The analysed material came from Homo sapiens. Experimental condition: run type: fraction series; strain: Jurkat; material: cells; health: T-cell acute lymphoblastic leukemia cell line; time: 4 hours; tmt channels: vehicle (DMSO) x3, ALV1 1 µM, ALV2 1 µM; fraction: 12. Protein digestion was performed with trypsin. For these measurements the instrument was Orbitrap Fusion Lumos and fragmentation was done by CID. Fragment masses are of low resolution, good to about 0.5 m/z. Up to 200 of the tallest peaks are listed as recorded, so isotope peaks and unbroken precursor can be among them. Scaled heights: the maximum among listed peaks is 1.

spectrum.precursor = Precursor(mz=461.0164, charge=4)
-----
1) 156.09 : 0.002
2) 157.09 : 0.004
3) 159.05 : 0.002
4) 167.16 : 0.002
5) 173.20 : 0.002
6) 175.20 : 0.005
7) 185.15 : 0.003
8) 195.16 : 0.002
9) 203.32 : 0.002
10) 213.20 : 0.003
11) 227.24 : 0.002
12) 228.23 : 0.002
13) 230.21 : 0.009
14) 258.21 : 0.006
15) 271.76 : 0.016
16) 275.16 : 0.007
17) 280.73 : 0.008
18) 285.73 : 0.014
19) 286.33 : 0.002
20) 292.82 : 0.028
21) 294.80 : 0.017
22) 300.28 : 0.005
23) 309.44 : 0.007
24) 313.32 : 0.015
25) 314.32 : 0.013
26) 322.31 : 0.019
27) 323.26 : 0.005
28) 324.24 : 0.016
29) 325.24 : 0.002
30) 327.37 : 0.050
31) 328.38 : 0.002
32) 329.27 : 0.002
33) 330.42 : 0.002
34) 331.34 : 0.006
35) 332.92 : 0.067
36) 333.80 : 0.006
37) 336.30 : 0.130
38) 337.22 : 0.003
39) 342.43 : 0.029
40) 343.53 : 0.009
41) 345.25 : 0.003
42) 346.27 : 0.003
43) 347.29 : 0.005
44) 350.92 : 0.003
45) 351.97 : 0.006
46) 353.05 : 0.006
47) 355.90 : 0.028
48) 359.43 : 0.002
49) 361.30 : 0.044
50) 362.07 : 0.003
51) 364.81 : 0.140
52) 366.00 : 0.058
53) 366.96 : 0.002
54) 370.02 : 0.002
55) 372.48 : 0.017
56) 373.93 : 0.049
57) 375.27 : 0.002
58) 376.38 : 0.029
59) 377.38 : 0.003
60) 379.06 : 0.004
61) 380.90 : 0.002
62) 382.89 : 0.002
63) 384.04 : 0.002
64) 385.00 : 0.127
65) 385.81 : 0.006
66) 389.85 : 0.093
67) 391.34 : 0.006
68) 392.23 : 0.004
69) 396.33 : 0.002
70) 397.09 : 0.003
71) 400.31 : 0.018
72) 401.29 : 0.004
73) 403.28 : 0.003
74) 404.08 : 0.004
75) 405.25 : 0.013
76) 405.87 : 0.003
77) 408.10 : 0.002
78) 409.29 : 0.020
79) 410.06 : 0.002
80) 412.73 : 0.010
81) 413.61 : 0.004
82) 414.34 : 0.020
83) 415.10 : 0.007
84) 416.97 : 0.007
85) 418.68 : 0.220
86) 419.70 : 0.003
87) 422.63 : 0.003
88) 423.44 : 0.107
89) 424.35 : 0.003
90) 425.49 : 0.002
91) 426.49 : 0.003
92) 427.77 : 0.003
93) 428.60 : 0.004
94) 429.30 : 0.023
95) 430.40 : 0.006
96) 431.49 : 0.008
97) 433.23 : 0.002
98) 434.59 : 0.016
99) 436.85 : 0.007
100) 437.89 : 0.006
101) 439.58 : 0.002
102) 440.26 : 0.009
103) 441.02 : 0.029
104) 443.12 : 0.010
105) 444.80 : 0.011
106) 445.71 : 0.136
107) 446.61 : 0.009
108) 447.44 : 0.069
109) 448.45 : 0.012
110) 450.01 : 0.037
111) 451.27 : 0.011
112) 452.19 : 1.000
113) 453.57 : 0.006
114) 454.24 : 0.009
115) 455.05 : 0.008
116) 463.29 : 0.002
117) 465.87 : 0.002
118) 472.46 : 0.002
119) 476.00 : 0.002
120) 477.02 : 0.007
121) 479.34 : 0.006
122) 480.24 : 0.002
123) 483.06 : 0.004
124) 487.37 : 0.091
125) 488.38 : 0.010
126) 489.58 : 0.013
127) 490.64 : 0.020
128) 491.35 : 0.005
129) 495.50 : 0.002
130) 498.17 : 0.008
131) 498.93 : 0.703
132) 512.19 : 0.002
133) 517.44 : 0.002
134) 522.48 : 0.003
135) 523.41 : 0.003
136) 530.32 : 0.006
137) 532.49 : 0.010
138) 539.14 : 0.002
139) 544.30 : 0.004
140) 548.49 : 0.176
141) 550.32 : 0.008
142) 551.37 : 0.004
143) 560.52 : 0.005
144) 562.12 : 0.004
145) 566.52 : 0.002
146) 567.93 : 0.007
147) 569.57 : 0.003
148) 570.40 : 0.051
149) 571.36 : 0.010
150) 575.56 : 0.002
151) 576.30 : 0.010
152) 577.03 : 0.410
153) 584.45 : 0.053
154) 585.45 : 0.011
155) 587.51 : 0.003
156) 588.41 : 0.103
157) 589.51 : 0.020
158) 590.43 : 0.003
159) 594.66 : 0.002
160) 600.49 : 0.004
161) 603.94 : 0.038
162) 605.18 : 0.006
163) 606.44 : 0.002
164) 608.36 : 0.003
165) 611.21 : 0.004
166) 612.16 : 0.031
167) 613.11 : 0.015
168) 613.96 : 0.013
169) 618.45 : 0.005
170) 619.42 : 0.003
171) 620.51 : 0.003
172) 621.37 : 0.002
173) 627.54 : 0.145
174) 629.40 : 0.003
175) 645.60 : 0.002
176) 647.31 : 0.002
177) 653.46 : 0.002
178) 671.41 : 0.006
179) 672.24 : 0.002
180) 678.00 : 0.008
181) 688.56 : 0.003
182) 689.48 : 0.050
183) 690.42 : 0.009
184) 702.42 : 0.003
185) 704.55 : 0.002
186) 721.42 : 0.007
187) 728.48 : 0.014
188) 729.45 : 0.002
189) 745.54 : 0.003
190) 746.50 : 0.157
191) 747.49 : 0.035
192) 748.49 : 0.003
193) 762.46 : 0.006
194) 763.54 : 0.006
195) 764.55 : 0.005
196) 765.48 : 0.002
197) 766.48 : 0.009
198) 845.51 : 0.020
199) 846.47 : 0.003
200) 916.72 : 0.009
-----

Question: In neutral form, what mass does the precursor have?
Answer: 1840.036 Da, obtained as 4 × (m/z − 1.00728).

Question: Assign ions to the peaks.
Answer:
y1 376.38
y2 447.44
y3 584.45
y3 2+ 292.82
y4 2+ 361.30
y5 2+ 389.85
y7 2+ 498.93
y8 2+ 548.49
y9 2+ 577.03
y9 3+ 385.00
y10 2+ 627.54
y10 3+ 418.68
y11 3+ 452.19
b3 487.37
b4 588.41
b5 689.48
b6 746.50
b7 845.51
b7 2+ 423.44
y2-H2O 429.30
b4-H2O 570.40
b8-H2O 2+ 450.01
y1 13C 377.38
y2-H2O 13C 430.40
y2 13C 448.45
b3 13C 488.38
b4-H2O 13C 571.36
y3 13C 585.45
b4 13C 589.51
b5 13C 690.42
b6 13C 747.49
b7 13C 846.47

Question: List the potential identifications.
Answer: [+229.1629]-SGLTTGVAFGHHAK[+229.1629], confident

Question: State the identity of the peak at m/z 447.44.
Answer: m/z 447.44, ion y2, the last 2 residues (AK), charge 1+.

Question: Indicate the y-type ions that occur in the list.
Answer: y1, y2, y3, y4, y5, y7, y8, y9, y10 and y11.

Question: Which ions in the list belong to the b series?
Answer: b3, b4, b5, b6 and b7.

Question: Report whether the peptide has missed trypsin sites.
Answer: There are none.